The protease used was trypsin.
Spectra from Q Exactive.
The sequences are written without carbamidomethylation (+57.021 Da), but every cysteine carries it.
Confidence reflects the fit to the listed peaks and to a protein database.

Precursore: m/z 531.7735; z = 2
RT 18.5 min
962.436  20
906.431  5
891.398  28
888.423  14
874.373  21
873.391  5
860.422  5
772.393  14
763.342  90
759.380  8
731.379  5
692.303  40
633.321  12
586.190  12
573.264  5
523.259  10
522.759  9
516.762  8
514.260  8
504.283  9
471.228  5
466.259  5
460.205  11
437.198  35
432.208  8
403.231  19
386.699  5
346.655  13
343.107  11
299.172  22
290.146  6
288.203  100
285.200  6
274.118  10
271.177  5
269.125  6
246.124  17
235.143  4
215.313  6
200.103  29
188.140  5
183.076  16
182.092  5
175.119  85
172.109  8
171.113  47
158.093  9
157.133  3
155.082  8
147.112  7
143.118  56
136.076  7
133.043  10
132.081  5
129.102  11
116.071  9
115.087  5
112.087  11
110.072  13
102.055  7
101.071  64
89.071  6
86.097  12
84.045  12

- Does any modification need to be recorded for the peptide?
  No, there is none to report.

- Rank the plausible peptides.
  SWRETVER
Match confidence: probable, 90%

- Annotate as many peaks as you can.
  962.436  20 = n/a
906.431  5 = n/a
891.398  28 = n/a
888.423  14 = b7
874.373  21 = n/a
873.391  5 = n/a
860.422  5 = a7
772.393  14 = y6-NH3
763.342  90 = n/a
759.380  8 = b6
731.379  5 = n/a
692.303  40 = n/a
633.321  12 = y5
586.190  12 = n/a
573.264  5 = n/a
523.259  10 = precursor-NH3²⁺
522.759  9 = n/a
516.762  8 = n/a
514.260  8 = n/a
504.283  9 = y4
471.228  5 = n/a
466.259  5 = n/a
460.205  11 = n/a
437.198  35 = n/a
432.208  8 = n/a
403.231  19 = y3
386.699  5 = y6-NH3²⁺
346.655  13 = n/a
343.107  11 = n/a
299.172  22 = n/a
290.146  6 = n/a
288.203  100 = n/a
285.200  6 = n/a
274.118  10 = b2
271.177  5 = n/a
269.125  6 = n/a
246.124  17 = a2
235.143  4 = n/a
215.313  6 = n/a
200.103  29 = n/a
188.140  5 = n/a
183.076  16 = n/a
182.092  5 = n/a
175.119  85 = y1
172.109  8 = n/a
171.113  47 = n/a
158.093  9 = y1-NH3
157.133  3 = n/a
155.082  8 = n/a
147.112  7 = n/a
143.118  56 = n/a
136.076  7 = n/a
133.043  10 = n/a
132.081  5 = n/a
129.102  11 = n/a
116.071  9 = n/a
115.087  5 = n/a
112.087  11 = immonium R-NH3
110.072  13 = n/a
102.055  7 = immonium E
101.071  64 = n/a
89.071  6 = n/a
86.097  12 = n/a
84.045  12 = immonium E-H2O
Likely co-fragmented peptide: VAQACEDLR, charge 2, m/z 531.26; its peaks: b2 171.113; y2 288.203; b3 299.172; y5 692.303; y6 763.342; y7 891.398; y8 962.436